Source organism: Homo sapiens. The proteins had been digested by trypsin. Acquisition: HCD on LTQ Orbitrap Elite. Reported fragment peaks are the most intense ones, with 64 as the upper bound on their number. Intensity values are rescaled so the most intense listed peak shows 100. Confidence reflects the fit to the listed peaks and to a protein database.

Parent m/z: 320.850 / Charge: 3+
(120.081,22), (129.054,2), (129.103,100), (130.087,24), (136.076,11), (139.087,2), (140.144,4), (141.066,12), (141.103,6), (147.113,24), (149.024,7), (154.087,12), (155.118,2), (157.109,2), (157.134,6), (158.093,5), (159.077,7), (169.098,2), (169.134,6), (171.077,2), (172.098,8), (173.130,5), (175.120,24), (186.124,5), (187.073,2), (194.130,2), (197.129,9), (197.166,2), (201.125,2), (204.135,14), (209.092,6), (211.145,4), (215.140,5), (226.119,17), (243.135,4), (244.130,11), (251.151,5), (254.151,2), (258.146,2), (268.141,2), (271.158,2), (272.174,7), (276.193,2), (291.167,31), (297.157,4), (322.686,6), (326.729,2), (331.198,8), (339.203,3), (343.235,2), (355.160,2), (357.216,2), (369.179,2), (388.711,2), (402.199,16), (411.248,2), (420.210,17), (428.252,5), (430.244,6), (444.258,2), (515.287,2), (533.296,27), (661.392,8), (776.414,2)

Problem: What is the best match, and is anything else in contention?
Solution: IADKIESGK (99%)

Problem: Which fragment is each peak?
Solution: 147.11 = y1, 204.14 = y2, 291.17 = y3, 420.21 = y4, 533.30 = y5, 661.39 = y6, 331.20 = y6²⁺, 776.41 = y7, 388.71 = y7²⁺, 428.25 = b4, 129.10 = y1-H2O, 130.09 = y1-NH3, 186.12 = y2-H2O, 402.20 = y4-H2O, 515.29 = y5-H2O, 258.15 = y5-H2O²⁺, 322.69 = y6-NH3²⁺, 157.13 = a2, 357.22 = int(DKI)

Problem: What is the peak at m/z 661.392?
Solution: The peak at m/z 661.392 is y6: the last 6 residues (KIESGK), charge 1+.

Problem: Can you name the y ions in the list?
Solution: y1, y2, y3, y4, y5, y6 and y7.